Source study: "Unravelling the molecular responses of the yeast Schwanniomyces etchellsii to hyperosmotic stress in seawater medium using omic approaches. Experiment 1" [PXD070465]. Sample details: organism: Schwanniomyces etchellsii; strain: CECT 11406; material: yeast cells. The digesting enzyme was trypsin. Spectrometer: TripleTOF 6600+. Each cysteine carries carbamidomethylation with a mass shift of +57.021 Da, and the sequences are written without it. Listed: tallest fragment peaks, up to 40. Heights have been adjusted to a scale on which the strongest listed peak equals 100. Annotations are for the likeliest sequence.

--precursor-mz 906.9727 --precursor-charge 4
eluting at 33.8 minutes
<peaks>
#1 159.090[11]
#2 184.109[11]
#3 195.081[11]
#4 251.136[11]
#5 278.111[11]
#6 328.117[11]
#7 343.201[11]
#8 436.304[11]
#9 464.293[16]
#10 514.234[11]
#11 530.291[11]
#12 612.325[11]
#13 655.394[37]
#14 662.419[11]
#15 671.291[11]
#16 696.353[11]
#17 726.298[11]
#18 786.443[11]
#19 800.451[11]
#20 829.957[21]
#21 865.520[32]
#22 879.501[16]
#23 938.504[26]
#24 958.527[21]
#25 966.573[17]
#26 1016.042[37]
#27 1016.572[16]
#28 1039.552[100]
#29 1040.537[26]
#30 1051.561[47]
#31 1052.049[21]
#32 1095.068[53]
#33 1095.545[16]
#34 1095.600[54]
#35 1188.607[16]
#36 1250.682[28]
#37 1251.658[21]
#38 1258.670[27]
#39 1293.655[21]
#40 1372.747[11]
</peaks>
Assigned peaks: 655.39 [y(6)], 865.52 [y(8)], 966.57 [y(9)], 1095.60 [y(10)], 1258.67 [y(11)], 786.44 [y(14)^2+], 829.96 [y(15)^2+], 879.50 [y(16)^2+], 958.53 [y(18)^2+], 1016.04 [y(19)^2+], 1051.56 [y(20)^2+], 1095.07 [y(21)^2+], 1293.66 [y(24)^2+], 464.29 [b(4)], 938.50 [b(8)], 1039.55 [b(9)], 436.30 [a(4)], 159.09 [W immonium]
Candidate sequences:
1) RPPLPTFETPNWSADSAVSSILYETPLPSKAPR 90%
Mods: none
Elemental formula: C165H254N42O50
Theoretical neutral mass: 3623.8624 Da
Precursor mass error: -0.2 ppm
Bonds covered: 15 of 32
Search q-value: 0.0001
Observed mass: 3623.862 Da